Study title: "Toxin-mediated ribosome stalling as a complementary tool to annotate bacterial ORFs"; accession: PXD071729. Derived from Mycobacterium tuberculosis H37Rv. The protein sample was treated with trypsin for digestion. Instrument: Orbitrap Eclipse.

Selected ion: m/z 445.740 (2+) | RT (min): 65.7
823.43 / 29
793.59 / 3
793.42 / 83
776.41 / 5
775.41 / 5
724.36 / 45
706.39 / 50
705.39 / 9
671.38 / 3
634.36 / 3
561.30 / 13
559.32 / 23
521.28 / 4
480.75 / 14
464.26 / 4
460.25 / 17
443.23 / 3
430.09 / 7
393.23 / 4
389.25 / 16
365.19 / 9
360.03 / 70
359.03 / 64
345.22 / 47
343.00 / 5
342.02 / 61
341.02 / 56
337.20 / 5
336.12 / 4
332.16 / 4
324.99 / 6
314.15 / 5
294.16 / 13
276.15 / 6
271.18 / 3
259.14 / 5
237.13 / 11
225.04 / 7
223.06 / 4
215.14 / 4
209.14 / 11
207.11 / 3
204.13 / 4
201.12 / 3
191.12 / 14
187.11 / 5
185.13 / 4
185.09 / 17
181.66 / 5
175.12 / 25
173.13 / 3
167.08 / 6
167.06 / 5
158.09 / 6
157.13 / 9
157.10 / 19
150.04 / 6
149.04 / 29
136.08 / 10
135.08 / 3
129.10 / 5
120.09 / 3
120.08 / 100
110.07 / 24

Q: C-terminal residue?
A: That is arginine (R).

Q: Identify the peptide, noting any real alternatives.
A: PSFVDGLR
Certainty: 99%
Other contenders: none in contention

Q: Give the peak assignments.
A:
- 120.08: imm F
- 157.10: a2
- 158.09: y1-17
- 167.08: b2-18
- 175.12: y1
- 185.09: b2
- 271.18: y2-17
- 314.15: b3-18
- 332.16: b3
- 345.22: y3
- 443.23: y4-17
- 460.25: y4
- 559.32: y5
- 706.39: y6
- 775.41: y7-18
- 793.42: y7